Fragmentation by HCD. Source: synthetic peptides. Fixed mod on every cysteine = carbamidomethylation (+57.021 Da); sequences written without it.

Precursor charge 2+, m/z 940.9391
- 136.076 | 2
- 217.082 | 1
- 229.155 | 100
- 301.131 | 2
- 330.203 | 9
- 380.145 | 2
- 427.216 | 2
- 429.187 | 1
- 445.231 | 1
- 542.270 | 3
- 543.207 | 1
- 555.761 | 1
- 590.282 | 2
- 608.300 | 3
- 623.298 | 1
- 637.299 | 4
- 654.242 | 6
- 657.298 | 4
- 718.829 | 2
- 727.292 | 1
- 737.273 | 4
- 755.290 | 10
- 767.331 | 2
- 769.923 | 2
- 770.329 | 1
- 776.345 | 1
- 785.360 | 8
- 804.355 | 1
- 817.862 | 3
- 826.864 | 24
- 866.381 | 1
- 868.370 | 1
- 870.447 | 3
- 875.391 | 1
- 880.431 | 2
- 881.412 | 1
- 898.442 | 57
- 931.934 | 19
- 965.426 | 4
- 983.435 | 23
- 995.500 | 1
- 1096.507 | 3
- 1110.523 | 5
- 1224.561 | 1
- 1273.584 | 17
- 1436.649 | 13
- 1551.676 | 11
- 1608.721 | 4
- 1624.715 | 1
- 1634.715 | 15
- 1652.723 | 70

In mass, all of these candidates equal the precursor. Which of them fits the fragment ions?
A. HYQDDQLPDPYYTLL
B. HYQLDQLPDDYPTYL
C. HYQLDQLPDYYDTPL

Answer: C, HYQLDQLPDYYDTPL.

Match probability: 99%
Peak labels:
mz,ion
136.076,immonium Y
217.082,internal-DT
229.155,y2
301.131,b2
330.203,y3
380.145,internal-YDT
427.216,y4-H2O
429.187,b3
445.231,y4
542.270,b4
543.207,internal-YYDT
555.761,b9++
590.282,y5-H2O
608.300,y5
637.299,b10++
654.242,internal-PDYYD
657.298,b5
718.829,b11++
755.290,internal-PDYYDT
767.331,b12-H2O++
776.345,b12++
785.360,b6
817.862,b13-H2O++
826.864,b13++
866.381,b14-H2O++
868.370,y7-H2O
870.447,a7
875.391,b14++
880.431,b7-H2O
881.412,b7-NH3
898.442,b7
931.934,p-H2O++
965.426,y8-H2O
983.435,y8
995.500,b8
1096.507,y9
1110.523,b9
1273.584,b10
1436.649,b11
1551.676,b12
1634.715,b13-H2O
1652.723,b13